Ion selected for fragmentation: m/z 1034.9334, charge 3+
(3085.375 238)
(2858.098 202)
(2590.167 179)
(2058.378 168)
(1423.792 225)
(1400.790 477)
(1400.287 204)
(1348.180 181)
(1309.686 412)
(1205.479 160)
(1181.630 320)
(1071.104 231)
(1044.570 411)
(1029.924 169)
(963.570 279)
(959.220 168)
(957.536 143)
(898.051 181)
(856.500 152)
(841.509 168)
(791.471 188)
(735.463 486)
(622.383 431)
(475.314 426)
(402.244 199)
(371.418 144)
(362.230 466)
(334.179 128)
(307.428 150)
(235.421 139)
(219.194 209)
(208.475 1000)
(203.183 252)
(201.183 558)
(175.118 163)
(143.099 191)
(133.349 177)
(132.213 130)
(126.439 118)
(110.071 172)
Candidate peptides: {"[iTRAQ8plex]-GLFIIDK[iTRAQ8plex]EGVIQHSTINNLGIGR": "99%"}
Mods: an iTRAQ 8-plex tag on the N-terminus and an iTRAQ 8-plex tag on K7; Formula: C125[13C]14H232N38[15N]2O39; Explained intensity: 41%; Cleavages seen: 13 of 22; Measured neutral mass: 3101.778 Da
Annotated peaks: 110.071: H immonium, 175.118: y1, 362.230: b1, 402.244: y4, 475.314: b2, 622.383: b3, 735.463: b4, 791.471: b9²⁺, 856.500: y8, 957.536: y9, 963.570: b6, 1044.570: y10, 1181.630: y11, 1309.686: y12

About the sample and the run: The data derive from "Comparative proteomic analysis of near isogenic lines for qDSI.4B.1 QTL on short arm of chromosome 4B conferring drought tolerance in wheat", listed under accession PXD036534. Source organism: Triticum aestivum. Recorded for this sample: strain: near-isogenic line pair qDSI.4B.1-8; material: flag leaf; time: 7 days after anthesis; fraction: 8. The digestion used trypsin. The instrument was Q Exactive HF.